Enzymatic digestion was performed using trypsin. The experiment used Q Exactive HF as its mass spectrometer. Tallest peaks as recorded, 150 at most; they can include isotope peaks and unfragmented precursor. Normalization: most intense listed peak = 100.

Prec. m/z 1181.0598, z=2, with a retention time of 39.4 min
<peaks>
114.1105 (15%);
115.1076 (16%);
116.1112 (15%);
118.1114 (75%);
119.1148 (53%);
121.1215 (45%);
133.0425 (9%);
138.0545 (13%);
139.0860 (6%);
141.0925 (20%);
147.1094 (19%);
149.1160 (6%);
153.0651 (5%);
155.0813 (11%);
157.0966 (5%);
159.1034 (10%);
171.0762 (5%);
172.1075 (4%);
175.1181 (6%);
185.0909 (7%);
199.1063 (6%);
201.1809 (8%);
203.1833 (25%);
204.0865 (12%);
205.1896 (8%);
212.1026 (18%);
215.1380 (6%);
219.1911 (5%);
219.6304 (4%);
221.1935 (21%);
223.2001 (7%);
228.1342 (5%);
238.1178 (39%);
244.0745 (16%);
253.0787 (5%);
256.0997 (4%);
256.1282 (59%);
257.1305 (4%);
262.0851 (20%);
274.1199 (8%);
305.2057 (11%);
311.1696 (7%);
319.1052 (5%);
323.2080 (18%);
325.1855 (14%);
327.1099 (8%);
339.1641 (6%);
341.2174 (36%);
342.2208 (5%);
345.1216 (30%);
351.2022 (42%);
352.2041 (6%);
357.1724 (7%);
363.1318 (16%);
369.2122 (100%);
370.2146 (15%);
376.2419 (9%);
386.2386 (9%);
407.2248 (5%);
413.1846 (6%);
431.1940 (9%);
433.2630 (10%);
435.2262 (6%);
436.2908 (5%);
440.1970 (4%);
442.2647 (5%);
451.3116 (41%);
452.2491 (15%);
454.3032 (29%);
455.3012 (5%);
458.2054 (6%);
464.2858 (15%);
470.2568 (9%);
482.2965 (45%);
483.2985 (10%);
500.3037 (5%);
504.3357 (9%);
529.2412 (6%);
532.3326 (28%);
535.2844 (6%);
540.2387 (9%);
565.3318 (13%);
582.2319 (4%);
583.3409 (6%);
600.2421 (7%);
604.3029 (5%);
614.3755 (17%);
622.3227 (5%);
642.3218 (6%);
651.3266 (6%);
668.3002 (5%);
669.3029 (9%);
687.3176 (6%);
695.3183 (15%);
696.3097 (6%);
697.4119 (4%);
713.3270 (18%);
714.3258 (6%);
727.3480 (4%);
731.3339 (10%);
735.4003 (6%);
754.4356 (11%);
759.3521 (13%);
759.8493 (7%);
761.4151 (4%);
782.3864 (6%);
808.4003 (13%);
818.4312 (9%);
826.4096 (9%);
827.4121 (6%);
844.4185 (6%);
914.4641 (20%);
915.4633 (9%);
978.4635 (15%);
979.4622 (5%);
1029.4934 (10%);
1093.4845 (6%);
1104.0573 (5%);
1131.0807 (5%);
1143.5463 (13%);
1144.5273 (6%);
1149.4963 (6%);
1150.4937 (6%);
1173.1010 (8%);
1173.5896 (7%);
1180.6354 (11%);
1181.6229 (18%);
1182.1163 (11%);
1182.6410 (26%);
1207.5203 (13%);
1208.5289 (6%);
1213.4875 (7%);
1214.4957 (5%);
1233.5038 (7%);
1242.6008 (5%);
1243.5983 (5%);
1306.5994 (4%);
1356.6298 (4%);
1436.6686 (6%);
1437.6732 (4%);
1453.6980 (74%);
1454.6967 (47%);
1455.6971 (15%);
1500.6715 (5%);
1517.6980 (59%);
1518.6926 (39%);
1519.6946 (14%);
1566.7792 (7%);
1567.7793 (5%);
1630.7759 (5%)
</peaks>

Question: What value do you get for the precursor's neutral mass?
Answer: It comes to 2360.105 Da, via (m/z − 1.00728) × 2.

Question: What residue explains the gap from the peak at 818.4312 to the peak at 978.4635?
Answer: Here the gap is 160.0323, a match for cysteine (C) with carbamidomethylation with its residue mass of 160.0306.

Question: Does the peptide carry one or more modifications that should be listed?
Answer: Yes. Reportable: carbamidomethylation on C1, carbamidomethylation on C14, oxidation on M16 and an iTRAQ 8-plex tag on K18.

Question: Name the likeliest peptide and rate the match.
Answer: C(+57.02)TTPGTLIPNVNDC(+57.02)GM(+15.99)YK(+304.21)
Conf.: 99%

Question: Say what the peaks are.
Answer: 451.3116 = y(1), 614.3755 = y(2), 761.4151 = y(3), 818.4312 = y(4), 978.4635 = y(5), 1093.4845 = y(6), 1207.5203 = y(7), 1306.5994 = y(8), 1517.6980 = y(10), 759.3521 = y(10)(2+), 1630.7759 = y(11), 262.0851 = b(2), 363.1318 = b(3), 731.3339 = b(7), 844.4185 = b(8), 697.4119 = y(3)-64, 754.4356 = y(4)-64, 914.4641 = y(5)-64, 1029.4934 = y(6)-64, 1242.6008 = y(8)-64, 1453.6980 = y(10)-64, 1500.6715 = y(10)-17, 727.3480 = y(10)-64(2+), 1566.7792 = y(11)-64, 244.0745 = b(2)-18, 345.1216 = b(3)-18, 600.2421 = b(6)-18, 713.3270 = b(7)-18, 826.4096 = b(8)-18, 133.0425 = a(1), 238.1178 = internal TPG-18, 256.1282 = internal TPG, 311.1696 = internal PNV, 325.1855 = internal IPN, 357.1724 = internal TTPG, 369.2122 = internal PGTL, 482.2965 = internal PGTLI, 540.2387 = internal PNVND, 114.1105 = reporter, 115.1076 = reporter, 116.1112 = reporter, 118.1114 = reporter, 119.1148 = reporter, 121.1215 = reporter, 257.1305 = internal TPG 13C, 370.2146 = internal PGTL 13C, 483.2985 = internal PGTLI 13C, 714.3258 = b(7)-18 13C, 759.8493 = y(10)(2+) 13C, 827.4121 = b(8)-18 13C, 915.4633 = y(5)-64 13C, 979.4622 = y(5) 13C, 1208.5289 = y(7) 13C, 1243.5983 = y(8)-64 13C, 1454.6967 = y(10)-64 13C, 1455.6971 = y(10)-64 13C2, 1518.6926 = y(10) 13C, 1519.6946 = y(10) 13C2, 1567.7793 = y(11)-64 13C

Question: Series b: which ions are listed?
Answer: b2, b3, b7 and b8.

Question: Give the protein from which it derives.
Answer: Obstructor F1 (A0A6S4IPH0), residues 103 to 120 (not unique: other genes encoding it, 1).